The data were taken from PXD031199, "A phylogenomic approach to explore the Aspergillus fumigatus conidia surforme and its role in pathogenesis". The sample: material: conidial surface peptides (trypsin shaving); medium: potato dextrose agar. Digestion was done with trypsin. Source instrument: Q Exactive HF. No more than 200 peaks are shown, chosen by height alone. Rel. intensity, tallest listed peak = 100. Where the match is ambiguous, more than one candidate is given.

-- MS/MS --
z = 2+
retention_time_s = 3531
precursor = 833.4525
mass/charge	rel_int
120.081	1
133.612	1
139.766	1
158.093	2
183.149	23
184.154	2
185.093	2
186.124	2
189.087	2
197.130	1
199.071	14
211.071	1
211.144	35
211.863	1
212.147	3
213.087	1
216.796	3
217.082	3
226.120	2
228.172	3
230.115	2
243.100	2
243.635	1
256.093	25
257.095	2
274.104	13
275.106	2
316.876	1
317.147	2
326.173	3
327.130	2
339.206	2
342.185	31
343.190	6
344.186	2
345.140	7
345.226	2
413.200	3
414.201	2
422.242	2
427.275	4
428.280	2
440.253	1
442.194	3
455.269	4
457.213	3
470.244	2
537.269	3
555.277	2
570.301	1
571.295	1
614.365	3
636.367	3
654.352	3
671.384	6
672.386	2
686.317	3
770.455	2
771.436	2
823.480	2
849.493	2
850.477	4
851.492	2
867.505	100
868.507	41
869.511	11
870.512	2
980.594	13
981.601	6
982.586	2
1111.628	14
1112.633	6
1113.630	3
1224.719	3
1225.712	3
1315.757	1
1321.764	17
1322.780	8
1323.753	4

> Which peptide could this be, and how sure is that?
DTGAPIMIPVGPATLGR (near certain)

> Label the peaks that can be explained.
y9 (867.505), y9 iso1 (868.507), int PI (211.144), int PIM (342.185), b3-H2O (256.093), int PI-CO (183.149), y13 (1321.764), b2-H2O (199.071), y11 (1111.628), y10 (980.594), b3 (274.104), y9 iso2 (869.511), b4 (345.140), y11 iso1 (1112.633), y10 iso1 (981.601), y7 (671.384), int PIM iso1 (343.190), int PIMI (455.269), y9-NH3 (850.477), b2 (217.082), y6 (614.365), y7-NH3 (654.352), y12 (1224.719), y11 iso2 (1113.630), int PI iso1 (212.147), b7 (686.317), b5 (442.194), y12 iso1 (1225.712), b6-H2O (537.269), b3-H2O iso1 (257.095), int GAP (226.120), b6 (555.277), y9-H2O (849.493), y9 iso3 (870.512), b3 iso1 (275.106), int PI-CO iso1 (184.154), y8 (770.455), int TGA (230.115), int PVGPA (422.242), y3 (345.226), b4-H2O (327.130), a4 (317.147), a2 (189.087), int GAPI (339.206), y1-NH3 (158.093), a5 (414.201), y7 iso1 (672.386), int PATLG (440.253), int PV (197.130)

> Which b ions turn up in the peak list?
b2, b3, b4, b5, b6 and b7.

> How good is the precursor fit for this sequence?
Calc. m/z 833.4533, error -0.9 ppm.